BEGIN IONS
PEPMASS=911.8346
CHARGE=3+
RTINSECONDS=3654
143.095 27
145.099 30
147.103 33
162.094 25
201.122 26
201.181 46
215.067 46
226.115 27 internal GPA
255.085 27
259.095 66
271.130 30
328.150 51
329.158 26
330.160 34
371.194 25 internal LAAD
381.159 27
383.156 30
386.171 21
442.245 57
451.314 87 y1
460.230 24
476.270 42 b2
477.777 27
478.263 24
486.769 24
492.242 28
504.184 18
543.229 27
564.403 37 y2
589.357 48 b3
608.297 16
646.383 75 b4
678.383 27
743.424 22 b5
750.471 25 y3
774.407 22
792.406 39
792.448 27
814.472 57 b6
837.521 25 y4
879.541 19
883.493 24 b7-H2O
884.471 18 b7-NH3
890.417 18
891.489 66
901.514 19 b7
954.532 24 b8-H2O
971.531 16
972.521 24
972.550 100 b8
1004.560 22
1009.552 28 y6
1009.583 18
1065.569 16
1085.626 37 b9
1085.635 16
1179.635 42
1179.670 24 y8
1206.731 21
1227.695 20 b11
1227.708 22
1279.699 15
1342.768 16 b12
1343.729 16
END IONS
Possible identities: {"[iTRAQ8plex]-GNLGPASALAADIVGIGDSWLK[iTRAQ8plex]": "99%"}
Formula: C109[13C]14H201N31[15N]2O36
Theoretical neutral mass: 2732.5322 Da
Error: -18.4 ppm
Backbone bonds with an ion: 16 of 21
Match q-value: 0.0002
Precursor neutral mass: 2732.482 Da

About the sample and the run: Source species: Arachis hypogaea. The digest was prepared with trypsin. Spectra from TripleTOF 5600.